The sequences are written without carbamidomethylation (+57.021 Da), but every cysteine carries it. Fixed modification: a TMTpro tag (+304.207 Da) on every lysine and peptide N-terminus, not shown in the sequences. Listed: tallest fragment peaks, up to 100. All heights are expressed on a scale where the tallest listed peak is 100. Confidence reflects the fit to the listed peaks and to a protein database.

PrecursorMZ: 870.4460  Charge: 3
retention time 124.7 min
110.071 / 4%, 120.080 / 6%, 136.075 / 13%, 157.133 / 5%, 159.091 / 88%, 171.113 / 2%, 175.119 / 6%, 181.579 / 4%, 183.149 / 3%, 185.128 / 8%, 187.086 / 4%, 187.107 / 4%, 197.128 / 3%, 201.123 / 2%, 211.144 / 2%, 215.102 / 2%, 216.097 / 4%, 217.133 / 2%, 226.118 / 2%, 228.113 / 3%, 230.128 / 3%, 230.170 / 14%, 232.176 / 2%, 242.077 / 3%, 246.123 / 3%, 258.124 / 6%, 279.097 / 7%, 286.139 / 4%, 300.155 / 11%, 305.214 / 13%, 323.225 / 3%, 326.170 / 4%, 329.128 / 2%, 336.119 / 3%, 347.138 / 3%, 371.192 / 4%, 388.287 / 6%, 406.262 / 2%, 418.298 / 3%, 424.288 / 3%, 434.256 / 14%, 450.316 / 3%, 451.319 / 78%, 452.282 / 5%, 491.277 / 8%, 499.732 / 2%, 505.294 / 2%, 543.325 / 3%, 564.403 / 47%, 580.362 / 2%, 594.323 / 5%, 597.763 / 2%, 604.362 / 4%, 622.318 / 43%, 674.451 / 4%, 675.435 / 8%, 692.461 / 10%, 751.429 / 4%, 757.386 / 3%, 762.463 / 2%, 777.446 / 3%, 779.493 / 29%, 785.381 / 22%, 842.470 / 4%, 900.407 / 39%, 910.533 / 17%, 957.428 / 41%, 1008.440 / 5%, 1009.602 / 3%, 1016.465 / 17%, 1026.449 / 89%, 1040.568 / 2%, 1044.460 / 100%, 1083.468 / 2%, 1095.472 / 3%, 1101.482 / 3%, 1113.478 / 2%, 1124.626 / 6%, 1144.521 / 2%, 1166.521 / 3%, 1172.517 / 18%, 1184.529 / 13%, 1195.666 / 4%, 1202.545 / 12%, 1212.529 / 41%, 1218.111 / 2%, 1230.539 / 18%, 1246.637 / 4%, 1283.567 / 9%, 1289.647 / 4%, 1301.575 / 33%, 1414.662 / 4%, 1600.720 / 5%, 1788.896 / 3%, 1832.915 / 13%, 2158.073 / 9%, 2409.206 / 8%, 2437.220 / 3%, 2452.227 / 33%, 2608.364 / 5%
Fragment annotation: [(1044.460, "b7"), (1026.449, "b7-18"), (159.091, "immonium W"), (451.319, "y1"), (564.403, "y2"), (622.318, "b3"), (957.428, "b6"), (1212.529, "b8-18"), (900.407, "b5"), (1301.575, "b9"), (779.493, "y4"), (785.381, "b4"), (1230.539, "b8"), (1016.465, "a7"), (910.533, "y5"), (434.256, "b1"), (136.075, "immonium Y"), (305.214, "cleaved tag"), (1202.545, "a8"), (300.155, "internal-LAD"), (692.461, "y3"), (1283.567, "b9-18"), (2158.073, "y17-18"), (491.277, "b2"), (185.128, "internal-AL"), (675.435, "y3-17"), (279.097, "internal-YD"), (1124.626, "y7"), (258.124, "internal-WA"), (157.133, "internal-AL-28"), (1600.720, "b12"), (594.323, "a3"), (216.097, "internal-SQ"), (674.451, "y3-18"), (371.192, "internal-ALAD"), (1414.662, "b10"), (286.139, "internal-ADV"), (1195.666, "y8"), (187.107, "internal-DV-28"), (336.119, "internal-YDG"), (1009.602, "y6"), (347.138, "internal-MSQ"), (757.386, "a4"), (230.128, "internal-WA-28"), (406.262, "a1"), (215.102, "internal-DV"), (329.128, "internal-MSQ-18"), (762.463, "y4-17")]
Sequence: EGMYDGSWALADVMSQLK
Chance of being right: 99%
Error: -0.0 ppm
Matched intensity: 79%
Cleavages seen: 17 of 17
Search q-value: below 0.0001
Observed mass: 2608.316 Da
Order not shown by the fragments: none

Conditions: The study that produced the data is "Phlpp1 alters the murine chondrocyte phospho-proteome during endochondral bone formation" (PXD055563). Organism: Mus musculus. Sample details: material: chondrocytes; extract: total protein (unenriched); fraction: 09. The digestion used trypsin. The instrument was Orbitrap Fusion Lumos.